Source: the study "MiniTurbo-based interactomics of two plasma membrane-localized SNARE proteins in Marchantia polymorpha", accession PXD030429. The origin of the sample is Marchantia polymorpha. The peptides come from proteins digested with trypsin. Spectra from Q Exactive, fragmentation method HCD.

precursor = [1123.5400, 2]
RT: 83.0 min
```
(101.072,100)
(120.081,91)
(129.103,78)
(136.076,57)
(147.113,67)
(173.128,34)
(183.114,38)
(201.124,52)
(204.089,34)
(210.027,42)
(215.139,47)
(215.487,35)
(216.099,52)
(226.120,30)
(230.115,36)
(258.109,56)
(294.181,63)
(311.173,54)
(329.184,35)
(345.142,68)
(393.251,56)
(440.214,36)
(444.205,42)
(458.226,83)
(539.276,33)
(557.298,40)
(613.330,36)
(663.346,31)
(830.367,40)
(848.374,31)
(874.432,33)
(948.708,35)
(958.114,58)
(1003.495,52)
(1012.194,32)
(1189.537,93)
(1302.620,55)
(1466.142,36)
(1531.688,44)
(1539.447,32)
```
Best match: LSQEVTGDNLGEEFNGYVFK
ID confidence: high, 99%
Theoretical neutral mass: 2245.0539 Da; Explained intensity: 73%; Bonds covered: 13 of 19; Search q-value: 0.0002; Residues whose order the peaks leave open: L1-S2, T6-G7, D8-N9, G11-E12, F14-N15, G16-Y17
Annotation:
Imm-Q	101.07
Imm-F	120.08
y1-H2O	129.10
Imm-Y	136.08
y1	147.11
a2	173.13
b2-H2O	183.11
b2	201.12
int SQ	216.10
int QE-CO	230.12
int QE	258.11
y2	294.18
b3-H2O	311.17
b3	329.18
int SQE	345.14
y3	393.25
b4-H2O	440.21
b4	458.23
b5-H2O	539.28
b5	557.30
y5	613.33
y7	874.43
y8	1003.50
y10	1189.54
y11	1302.62
y13	1531.69